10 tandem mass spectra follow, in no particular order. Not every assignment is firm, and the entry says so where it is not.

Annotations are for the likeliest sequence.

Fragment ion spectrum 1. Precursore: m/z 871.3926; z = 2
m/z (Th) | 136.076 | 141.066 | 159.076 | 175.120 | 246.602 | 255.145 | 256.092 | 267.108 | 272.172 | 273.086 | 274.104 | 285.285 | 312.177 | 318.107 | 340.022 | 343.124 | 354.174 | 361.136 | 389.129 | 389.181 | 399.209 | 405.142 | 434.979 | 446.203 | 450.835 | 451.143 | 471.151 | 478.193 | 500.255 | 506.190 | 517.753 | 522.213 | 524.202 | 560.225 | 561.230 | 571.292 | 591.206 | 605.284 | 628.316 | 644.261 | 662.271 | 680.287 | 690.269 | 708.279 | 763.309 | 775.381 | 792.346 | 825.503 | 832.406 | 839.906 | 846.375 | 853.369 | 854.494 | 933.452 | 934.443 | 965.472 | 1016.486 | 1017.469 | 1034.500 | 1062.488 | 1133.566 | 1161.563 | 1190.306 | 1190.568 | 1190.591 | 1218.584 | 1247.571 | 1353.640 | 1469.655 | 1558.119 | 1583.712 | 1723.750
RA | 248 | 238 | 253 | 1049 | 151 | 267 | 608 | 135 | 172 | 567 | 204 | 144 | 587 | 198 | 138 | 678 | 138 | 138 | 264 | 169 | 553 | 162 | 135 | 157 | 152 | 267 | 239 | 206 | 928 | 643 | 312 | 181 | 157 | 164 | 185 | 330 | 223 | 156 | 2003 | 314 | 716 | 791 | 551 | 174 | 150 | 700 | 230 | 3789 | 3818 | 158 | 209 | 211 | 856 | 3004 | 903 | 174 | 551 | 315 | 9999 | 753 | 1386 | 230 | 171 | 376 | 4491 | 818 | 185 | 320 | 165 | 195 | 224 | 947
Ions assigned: nothing assigned
Leading candidate: unassigned

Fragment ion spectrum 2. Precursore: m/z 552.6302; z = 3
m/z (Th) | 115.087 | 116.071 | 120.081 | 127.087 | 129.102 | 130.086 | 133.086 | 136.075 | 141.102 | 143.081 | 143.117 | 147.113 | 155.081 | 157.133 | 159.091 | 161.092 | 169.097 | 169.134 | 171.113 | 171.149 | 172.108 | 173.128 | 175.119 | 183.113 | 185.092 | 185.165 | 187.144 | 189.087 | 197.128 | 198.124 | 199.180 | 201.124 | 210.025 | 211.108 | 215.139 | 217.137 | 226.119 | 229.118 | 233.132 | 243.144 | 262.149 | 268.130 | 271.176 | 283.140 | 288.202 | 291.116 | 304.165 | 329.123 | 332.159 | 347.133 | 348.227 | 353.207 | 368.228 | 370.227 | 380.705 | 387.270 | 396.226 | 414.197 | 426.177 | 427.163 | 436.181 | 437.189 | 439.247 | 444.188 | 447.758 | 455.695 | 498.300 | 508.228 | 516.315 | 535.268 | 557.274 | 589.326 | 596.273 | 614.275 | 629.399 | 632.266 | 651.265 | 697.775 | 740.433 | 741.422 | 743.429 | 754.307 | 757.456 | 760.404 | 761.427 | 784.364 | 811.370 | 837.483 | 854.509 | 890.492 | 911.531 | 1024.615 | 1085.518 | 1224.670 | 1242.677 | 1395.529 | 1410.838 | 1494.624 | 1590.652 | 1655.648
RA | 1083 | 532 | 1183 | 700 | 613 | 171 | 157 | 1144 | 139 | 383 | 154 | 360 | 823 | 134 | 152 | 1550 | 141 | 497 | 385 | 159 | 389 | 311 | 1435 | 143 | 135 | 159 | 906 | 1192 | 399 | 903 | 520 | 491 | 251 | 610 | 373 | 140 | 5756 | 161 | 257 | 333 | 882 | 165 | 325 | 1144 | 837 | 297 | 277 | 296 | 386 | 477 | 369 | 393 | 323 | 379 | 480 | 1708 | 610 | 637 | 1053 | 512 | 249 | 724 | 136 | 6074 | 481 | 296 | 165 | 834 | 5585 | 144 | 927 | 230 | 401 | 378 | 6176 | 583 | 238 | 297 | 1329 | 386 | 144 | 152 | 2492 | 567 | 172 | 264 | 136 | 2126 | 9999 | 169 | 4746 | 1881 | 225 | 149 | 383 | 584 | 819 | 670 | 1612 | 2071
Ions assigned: 175.119 y1+ | 288.202 y2+ | 387.270 y3+ | 516.315 y4+ | 629.399 y5+ | 757.456 y6+ | 854.509 y7+ | 911.531 y8+ | 1024.615 y9+ | 1242.677 y10+ | 189.087 b2+ | 414.197 b4+ | 632.266 b5+ | 271.176 y2-NH3+ | 498.300 y4-H2O+ | 740.433 y6-NH3+ | 370.227 y6-H2O++ | 837.483 y7-NH3+ | 447.758 y8-NH3++ | 1224.670 y10-H2O+ | 268.130 b3-H2O+ | 784.364 b7-H2O+ | 161.092 a2+ | 127.087 int GP-CO | 143.117 int LG-CO | 155.081 int GP | 171.113 int LG | 185.092 int SP | 198.124 int PQ-CO | 201.124 int EV-CO | 211.108 int EV-H2O | 226.119 int PQ | 229.118 int EV | 283.140 int GPQ | 304.165 int W[Dioxidation]L-CO | 332.159 int W[Dioxidation]L | 347.133 int QW[Dioxidation] | 396.226 int LGPQ | 444.188 int PQW[Dioxidation] | 557.274 int PQW[Dioxidation]L | 159.091 W immonium
Leading candidate: TSPQW[Dioxidation]LGPQIEVIR
Confidence: 0.90
Calculated monoisotopic mass: 1654.8679 Da

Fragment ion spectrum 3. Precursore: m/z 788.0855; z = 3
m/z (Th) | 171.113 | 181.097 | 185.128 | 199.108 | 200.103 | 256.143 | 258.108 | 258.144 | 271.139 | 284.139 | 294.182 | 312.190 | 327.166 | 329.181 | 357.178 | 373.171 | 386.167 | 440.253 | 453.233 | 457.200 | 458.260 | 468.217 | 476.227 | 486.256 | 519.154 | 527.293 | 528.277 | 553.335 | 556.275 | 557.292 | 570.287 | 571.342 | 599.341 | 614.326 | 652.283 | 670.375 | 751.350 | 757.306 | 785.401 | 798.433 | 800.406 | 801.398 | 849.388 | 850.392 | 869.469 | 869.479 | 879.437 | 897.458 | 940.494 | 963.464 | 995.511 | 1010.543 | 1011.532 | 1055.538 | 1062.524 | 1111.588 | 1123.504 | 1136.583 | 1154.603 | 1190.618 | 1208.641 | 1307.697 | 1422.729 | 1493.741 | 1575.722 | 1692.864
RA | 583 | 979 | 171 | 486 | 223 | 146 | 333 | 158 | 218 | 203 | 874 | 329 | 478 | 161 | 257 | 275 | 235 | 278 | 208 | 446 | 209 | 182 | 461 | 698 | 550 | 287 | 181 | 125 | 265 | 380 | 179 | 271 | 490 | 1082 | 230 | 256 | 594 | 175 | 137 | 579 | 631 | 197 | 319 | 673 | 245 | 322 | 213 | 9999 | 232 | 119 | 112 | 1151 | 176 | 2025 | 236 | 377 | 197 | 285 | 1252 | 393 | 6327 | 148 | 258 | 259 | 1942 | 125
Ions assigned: 527.293 y5+ | 614.326 y6+ | 800.406 y7+ | 897.458 y8+ | 1010.543 y9+ | 1111.588 y10+ | 1208.641 y11+ | 1307.697 y12+ | 1422.729 y13+ | 1692.864 y16+ | 171.113 b2+ | 258.144 b3+ | 373.171 b4+ | 486.256 b5+ | 599.341 b6+ | 670.375 b7+ | 798.433 b8+ | 869.469 b9+ | 1055.538 b11+ | 1154.603 b12+ | 879.437 y8-H2O+ | 1190.618 y11-H2O+ | 1136.583 b12-H2O+ | 458.260 a5+ | 571.342 a6+ | 181.097 int PT-H2O | 185.128 int IA | 199.108 int PT | 200.103 int AQ | 256.143 int PW-CO | 258.108 int AAD | 271.139 int AQA | 284.139 int PW | 294.182 int PTL-H2O | 312.190 int PTL | 357.178 int AADV | 386.167 int QAAD | 652.283 int PWSGSH
Leading candidate: IGSS[Formyl]LIAQAADVPTLPWSGSHVK
Confidence: 0.40
Competing matches: [Formyl]-IGSSLIAQAADVPTLPWSGSHVK (prob. 0.20)
Same sequence; the site is what is uncertain.

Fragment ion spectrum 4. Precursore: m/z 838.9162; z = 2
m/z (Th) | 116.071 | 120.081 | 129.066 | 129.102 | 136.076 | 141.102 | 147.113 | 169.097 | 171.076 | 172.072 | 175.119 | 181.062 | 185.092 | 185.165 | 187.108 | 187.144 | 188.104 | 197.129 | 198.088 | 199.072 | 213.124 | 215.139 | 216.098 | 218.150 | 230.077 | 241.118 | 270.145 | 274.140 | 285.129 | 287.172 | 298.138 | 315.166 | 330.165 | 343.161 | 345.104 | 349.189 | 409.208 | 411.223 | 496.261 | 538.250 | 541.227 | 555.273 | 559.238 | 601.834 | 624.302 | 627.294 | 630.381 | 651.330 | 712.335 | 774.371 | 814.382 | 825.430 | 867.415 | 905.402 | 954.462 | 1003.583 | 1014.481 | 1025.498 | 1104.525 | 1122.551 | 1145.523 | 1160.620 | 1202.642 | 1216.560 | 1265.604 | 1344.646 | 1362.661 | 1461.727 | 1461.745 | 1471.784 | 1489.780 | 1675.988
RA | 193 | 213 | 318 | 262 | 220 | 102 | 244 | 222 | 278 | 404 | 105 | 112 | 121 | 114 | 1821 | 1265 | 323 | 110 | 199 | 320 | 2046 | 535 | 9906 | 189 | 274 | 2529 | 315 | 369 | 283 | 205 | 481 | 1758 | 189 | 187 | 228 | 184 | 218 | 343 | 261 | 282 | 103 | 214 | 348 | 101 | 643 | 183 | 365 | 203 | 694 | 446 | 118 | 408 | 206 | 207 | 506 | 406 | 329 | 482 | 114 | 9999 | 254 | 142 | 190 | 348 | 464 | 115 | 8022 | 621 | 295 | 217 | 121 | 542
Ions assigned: 147.113 y1+ | 218.150 y2+ | 349.189 y3+ | 496.261 y4+ | 712.335 y6+ | 954.462 y8+ | 1025.498 y9+ | 1122.551 y10+ | 1265.604 y11+ | 1362.661 y12+ | 1461.727 y13+ | 216.098 b2+ | 315.166 b3+ | 555.273 b5+ | 129.102 y1-H2O+ | 624.302 y11-H2O++ | 1344.646 y12-H2O+ | 198.088 b2-H2O+ | 199.072 b2-NH3+ | 298.138 b3-NH3+ | 538.250 b5-NH3+ | 188.104 a2+ | 287.172 a3+ | 141.102 int PA-CO | 169.097 int PA | 197.129 int VP | 213.124 int PE[Methyl]-CO | 241.118 int PE[Methyl] | 330.165 int ELS | 409.208 int PE[Methyl]PA | 411.223 int PAEL | 627.294 int PAELSE | 120.081 F immonium
Leading candidate: TNVPE[Methyl]PAELSEFMAK
Confidence: 0.90
Calculated monoisotopic mass: 1675.8127 Da

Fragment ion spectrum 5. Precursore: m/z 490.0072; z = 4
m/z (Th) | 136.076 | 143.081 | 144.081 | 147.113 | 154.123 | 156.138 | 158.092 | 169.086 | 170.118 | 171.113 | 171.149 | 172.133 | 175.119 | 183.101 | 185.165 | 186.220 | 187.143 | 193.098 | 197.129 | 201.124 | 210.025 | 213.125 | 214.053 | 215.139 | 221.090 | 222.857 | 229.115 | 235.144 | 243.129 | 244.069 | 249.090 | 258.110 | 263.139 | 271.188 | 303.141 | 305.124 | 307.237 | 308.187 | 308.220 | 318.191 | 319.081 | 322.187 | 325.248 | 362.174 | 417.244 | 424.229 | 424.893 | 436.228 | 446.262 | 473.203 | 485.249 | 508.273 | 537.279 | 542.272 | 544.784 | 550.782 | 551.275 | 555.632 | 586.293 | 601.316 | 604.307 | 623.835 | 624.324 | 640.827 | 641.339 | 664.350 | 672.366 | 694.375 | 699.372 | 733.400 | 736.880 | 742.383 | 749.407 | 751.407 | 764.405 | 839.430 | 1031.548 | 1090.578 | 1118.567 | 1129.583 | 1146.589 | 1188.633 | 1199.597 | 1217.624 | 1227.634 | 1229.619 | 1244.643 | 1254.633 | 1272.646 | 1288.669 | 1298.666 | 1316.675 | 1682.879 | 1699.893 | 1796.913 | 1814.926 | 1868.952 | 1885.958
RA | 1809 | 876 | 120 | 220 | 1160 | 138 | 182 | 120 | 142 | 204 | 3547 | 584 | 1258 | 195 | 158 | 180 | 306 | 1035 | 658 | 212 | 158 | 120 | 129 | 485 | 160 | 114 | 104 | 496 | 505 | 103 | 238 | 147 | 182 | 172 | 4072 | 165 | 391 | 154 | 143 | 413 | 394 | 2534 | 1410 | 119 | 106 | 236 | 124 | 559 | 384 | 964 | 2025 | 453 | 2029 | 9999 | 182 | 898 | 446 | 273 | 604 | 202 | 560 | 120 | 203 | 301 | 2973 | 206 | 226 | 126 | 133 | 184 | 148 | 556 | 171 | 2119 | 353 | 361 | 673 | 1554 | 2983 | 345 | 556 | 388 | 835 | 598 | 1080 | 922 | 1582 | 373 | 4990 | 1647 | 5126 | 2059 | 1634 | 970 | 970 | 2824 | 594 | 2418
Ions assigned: nothing assigned
Leading candidate: unassigned

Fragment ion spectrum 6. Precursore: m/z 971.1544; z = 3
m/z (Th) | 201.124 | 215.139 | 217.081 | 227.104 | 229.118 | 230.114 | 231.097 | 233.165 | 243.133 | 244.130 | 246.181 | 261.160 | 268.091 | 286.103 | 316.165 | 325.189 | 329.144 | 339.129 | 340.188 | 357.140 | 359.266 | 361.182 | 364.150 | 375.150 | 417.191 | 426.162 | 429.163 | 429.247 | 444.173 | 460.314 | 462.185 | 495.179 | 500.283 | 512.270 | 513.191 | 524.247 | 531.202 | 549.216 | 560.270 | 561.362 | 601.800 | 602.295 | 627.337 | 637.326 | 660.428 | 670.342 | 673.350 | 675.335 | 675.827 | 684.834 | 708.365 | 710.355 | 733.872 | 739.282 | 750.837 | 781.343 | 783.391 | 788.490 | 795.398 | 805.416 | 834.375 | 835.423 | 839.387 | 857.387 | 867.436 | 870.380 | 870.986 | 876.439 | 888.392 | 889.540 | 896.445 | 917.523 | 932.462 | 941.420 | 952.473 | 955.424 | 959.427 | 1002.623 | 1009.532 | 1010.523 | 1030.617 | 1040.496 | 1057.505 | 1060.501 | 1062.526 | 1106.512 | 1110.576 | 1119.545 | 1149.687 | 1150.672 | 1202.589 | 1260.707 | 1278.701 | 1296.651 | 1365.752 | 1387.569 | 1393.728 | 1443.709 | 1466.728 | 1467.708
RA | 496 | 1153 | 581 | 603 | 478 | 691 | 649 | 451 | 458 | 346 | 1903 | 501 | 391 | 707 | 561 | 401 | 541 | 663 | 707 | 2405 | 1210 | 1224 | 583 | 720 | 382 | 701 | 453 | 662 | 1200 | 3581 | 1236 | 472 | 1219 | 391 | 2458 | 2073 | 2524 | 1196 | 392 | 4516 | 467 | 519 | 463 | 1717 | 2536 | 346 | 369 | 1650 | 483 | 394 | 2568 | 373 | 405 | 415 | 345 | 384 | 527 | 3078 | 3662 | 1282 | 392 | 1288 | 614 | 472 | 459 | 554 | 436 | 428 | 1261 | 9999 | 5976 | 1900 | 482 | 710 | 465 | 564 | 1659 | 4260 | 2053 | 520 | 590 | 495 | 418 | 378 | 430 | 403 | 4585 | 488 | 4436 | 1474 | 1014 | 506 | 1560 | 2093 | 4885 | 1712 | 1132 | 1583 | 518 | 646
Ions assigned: 246.181 y2+ | 359.266 y3+ | 460.314 y4+ | 561.362 y5+ | 660.428 y6+ | 788.490 y7+ | 889.540 y8+ | 1002.623 y9+ | 1149.687 y10+ | 1365.752 y12+ | 217.081 b2+ | 375.150 b4+ | 462.185 b5+ | 549.216 b6+ | 888.392 b9+ | 959.427 b10+ | 1260.707 y11-H2O+ | 286.103 b3-H2O+ | 357.140 b4-H2O+ | 444.173 b5-H2O+ | 531.202 b6-H2O+ | 870.380 b9-H2O+ | 941.420 b10-H2O+ | 201.124 int SI | 215.139 int LT | 227.104 int PE | 230.114 int TQ | 231.097 int E[Methyl]S | 233.165 int FL-CO | 243.133 int EL | 261.160 int FL | 340.188 int PEL | 364.150 int SEF | 512.270 int PELAT
Leading candidate: ESSASSPELATE[Methyl]E[Methyl]SISEFLTQVTTLVK
Confidence: 0.85
Calculated monoisotopic mass: 2910.4597 Da

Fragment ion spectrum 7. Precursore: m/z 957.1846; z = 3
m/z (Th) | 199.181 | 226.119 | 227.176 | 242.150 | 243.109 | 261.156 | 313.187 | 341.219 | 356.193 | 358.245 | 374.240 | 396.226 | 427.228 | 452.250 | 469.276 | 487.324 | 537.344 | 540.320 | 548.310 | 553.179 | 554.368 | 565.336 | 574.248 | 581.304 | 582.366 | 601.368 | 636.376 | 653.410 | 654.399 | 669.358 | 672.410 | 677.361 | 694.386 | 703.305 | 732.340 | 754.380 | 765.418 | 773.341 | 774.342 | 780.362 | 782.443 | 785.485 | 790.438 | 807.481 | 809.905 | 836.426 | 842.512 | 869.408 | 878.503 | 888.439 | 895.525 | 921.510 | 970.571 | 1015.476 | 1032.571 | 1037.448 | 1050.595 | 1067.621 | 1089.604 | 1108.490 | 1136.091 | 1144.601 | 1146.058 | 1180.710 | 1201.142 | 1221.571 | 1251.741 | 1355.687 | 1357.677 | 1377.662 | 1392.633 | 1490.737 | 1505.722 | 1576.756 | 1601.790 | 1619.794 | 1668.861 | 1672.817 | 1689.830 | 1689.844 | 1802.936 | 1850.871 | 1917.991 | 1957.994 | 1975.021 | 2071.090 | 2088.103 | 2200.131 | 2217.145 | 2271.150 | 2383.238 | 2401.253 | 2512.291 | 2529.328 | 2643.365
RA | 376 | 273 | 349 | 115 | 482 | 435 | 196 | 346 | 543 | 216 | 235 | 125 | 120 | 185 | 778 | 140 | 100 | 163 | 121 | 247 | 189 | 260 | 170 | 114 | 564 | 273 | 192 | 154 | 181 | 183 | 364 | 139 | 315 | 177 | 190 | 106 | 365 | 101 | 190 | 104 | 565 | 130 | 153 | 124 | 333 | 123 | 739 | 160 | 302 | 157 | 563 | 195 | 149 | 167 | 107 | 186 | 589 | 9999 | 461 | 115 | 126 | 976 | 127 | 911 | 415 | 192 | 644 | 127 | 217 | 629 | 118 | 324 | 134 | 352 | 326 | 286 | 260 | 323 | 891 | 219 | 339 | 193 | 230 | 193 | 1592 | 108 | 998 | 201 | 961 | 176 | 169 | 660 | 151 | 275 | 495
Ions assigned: 261.156 y2+ | 374.240 y3+ | 487.324 y4+ | 601.368 y5+ | 672.410 y6+ | 785.485 y7+ | 842.512 y8+ | 970.571 y9+ | 1067.621 y10+ | 1180.710 y11+ | 1251.741 y12+ | 1917.991 y18+ | 1975.021 y19+ | 2088.103 y20+ | 2217.145 y21+ | 1144.601 y22++ | 2401.253 y23+ | 1201.142 y23++ | 2529.328 y24+ | 2643.365 y25+ | 227.176 b2+ | 341.219 b3+ | 469.276 b4+ | 582.366 b5+ | 782.443 b7+ | 895.525 b8+ | 1377.662 b13+ | 1490.737 b14+ | 1689.844 b16+ | 1802.936 b17+ | 2383.238 b23+ | 1050.595 y10-NH3+ | 1957.994 y19-NH3+ | 2071.090 y20-NH3+ | 2200.131 y21-NH3+ | 2271.150 y22-NH3+ | 1136.091 y22-NH3++ | 2512.291 y24-NH3+ | 452.250 b4-NH3+ | 565.336 b5-NH3+ | 636.376 b6-NH3+ | 765.418 b7-NH3+ | 878.503 b8-NH3+ | 1601.790 b15-NH3+ | 1672.817 b16-NH3+ | 199.181 a2+ | 554.368 a5+ | 226.119 int PQ | 242.150 int QL | 243.109 int NQ | 313.187 int QLA | 356.193 int LNQ | 396.226 int LPQG | 427.228 int NQLA | 581.304 int PQGLAN
Leading candidate: LLNQLAEIGNSSDLQALPQGLANLLNK and a sodium ion in place of a proton (+21.982 Da), position not fixed by the fragments
Confidence: 0.90

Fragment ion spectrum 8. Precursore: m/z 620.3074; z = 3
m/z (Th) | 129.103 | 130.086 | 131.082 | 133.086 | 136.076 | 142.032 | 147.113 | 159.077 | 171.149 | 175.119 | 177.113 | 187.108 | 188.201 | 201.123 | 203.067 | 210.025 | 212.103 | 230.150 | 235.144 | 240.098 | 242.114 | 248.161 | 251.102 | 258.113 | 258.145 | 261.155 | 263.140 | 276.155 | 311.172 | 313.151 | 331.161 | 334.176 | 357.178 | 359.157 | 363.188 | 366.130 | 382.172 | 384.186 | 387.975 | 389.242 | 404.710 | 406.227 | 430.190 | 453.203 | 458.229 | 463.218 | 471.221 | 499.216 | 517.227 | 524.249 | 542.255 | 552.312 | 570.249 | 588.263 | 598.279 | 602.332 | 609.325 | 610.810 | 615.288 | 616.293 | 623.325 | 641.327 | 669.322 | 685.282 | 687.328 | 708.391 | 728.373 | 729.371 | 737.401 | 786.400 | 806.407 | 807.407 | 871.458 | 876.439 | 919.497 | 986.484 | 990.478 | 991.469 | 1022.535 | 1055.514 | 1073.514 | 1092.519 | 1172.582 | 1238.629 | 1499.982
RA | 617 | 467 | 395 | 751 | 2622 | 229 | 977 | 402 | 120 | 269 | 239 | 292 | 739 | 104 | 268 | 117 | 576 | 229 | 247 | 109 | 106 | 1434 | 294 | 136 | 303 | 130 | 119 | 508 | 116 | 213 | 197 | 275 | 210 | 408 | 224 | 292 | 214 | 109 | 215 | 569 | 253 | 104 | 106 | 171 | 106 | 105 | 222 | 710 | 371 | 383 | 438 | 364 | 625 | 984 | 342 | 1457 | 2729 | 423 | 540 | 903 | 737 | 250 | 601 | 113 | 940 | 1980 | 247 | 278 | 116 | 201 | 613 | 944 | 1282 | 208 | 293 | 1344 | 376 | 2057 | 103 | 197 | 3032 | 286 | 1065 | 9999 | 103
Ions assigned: 147.113 y1+ | 276.155 y2+ | 389.242 y3+ | 609.325 y5+ | 708.391 y6+ | 871.458 y7+ | 986.484 y8+ | 1073.514 y9+ | 1172.582 y10+ | 159.077 b2+ | 331.161 b4+ | 517.227 b6+ | 588.263 b7+ | 687.328 b8+ | 786.400 b9+ | 129.103 y1-H2O+ | 130.086 y1-NH3+ | 258.145 y2-H2O+ | 1055.514 y9-H2O+ | 806.407 y15-H2O++ | 212.103 b3-H2O+ | 313.151 b4-H2O+ | 499.216 b6-H2O+ | 570.249 b7-H2O+ | 669.322 b8-H2O+ | 131.082 a2+ | 187.108 int VS | 203.067 int SD | 235.144 int YV-CO | 263.140 int YV | 334.176 int GYL | 357.178 int S[Formyl]AAV | 359.157 int ATS[Formyl]A | 366.130 int SDY | 463.218 int GYLE | 136.076 Y immonium
Leading candidate: ASATS[Formyl]AAVVSDYVGYLEK
Confidence: 0.80
Competing matches: ASAT[Formyl]SAAVVSDYVGYLEK (prob. 0.05)
Same sequence; the site is what is uncertain.

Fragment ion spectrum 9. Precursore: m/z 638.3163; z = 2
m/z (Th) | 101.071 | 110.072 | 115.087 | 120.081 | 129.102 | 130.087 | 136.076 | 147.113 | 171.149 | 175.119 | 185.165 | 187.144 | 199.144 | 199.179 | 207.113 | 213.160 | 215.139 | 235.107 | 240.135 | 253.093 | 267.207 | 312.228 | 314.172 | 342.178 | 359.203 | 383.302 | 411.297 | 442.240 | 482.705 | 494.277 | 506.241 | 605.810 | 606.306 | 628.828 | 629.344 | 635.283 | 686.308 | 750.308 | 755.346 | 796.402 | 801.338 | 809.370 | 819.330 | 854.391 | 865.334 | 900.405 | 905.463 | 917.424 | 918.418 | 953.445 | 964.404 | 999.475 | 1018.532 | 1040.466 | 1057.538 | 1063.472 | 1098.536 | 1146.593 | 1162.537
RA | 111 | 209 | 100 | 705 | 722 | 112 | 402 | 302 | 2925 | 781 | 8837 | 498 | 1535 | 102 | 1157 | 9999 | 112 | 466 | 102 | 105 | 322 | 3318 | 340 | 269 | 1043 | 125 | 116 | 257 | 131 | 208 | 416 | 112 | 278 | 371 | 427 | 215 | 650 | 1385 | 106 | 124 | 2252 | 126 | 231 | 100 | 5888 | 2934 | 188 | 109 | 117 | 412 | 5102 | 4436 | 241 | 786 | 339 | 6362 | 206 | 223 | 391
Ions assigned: 175.119 y1+ | 359.203 y3+ | 506.241 y4+ | 635.283 y5+ | 750.308 y6+ | 865.334 y7+ | 964.404 y8+ | 482.705 y8++ | 1063.472 y9+ | 1162.537 y10+ | 213.160 b2+ | 312.228 b3+ | 411.297 b4+ | 917.424 b8+ | 342.178 y3-NH3+ | 442.240 y4-CH4SO+ | 686.308 y6-CH4SO+ | 801.338 y7-CH4SO+ | 900.405 y8-CH4SO+ | 999.475 y9-CH4SO+ | 1098.536 y10-CH4SO+ | 185.165 a2+ | 383.302 a4+ | 171.149 int VV-CO | 199.144 int VV | 314.172 int VVD
Leading candidate: IVVVDS[Formyl]EM[Oxidation]PSR
Confidence: 0.90
Calculated monoisotopic mass: 1274.6177 Da

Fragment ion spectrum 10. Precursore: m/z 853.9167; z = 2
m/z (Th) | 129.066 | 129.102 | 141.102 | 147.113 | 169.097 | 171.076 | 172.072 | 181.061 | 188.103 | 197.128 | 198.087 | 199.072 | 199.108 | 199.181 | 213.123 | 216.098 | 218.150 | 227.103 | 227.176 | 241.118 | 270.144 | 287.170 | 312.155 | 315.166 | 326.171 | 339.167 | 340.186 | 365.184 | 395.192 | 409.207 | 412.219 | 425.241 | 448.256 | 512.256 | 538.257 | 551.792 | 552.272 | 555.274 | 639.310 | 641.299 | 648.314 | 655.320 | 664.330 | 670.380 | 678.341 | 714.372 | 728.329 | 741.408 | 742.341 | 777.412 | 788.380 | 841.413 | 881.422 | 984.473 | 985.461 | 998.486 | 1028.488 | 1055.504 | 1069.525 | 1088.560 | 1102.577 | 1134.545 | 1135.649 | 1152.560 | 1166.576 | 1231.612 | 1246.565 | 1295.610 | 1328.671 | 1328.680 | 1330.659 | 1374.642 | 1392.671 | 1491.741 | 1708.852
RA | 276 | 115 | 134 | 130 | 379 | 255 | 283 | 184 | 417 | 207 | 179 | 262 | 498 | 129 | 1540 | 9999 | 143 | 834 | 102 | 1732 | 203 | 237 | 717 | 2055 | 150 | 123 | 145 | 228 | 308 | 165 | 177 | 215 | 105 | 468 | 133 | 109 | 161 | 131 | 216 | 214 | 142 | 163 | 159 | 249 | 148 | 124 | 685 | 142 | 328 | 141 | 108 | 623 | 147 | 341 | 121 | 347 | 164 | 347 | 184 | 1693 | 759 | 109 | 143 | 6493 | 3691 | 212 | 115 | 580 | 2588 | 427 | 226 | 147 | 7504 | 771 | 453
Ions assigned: 147.113 y1+ | 218.150 y2+ | 365.184 y3+ | 512.256 y4+ | 641.299 y5+ | 728.329 y6+ | 841.413 y7+ | 984.473 y8+ | 1055.504 y9+ | 1152.560 y10+ | 1295.610 y11+ | 648.314 y11++ | 1392.671 y12+ | 1491.741 y13+ | 216.098 b2+ | 315.166 b3+ | 412.219 b4+ | 555.274 b5+ | 129.102 y1-H2O+ | 448.256 y4-CH4SO+ | 664.330 y6-CH4SO+ | 777.412 y7-CH4SO+ | 1088.560 y10-CH4SO+ | 1134.545 y10-H2O+ | 639.310 y11-H2O++ | 1328.671 y12-CH4SO+ | 198.087 b2-H2O+ | 199.072 b2-NH3+ | 395.192 b4-NH3+ | 188.103 a2+ | 287.170 a3+ | 141.102 int PA-CO | 169.097 int PA | 197.128 int VP | 213.123 int PE[Methyl]-CO | 241.118 int PE[Methyl] | 312.155 int E[Methyl]PA | 340.186 int VPE[Methyl] | 409.207 int PE[Methyl]PA | 425.241 int PAE[Methyl]L
Leading candidate: TNVPE[Methyl]PAE[Methyl]LSEFM[Oxidation]AK
Confidence: 0.90
Calculated monoisotopic mass: 1705.8233 Da

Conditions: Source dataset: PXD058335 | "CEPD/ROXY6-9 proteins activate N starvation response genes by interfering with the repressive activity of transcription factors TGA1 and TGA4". The biological source of the sample is Arabidopsis thaliana. The sample was digested using trypsin. Analysis was carried out on Q Exactive HF. Fragment m/z values are singly charged equivalents where a charge could be assigned, and as recorded otherwise.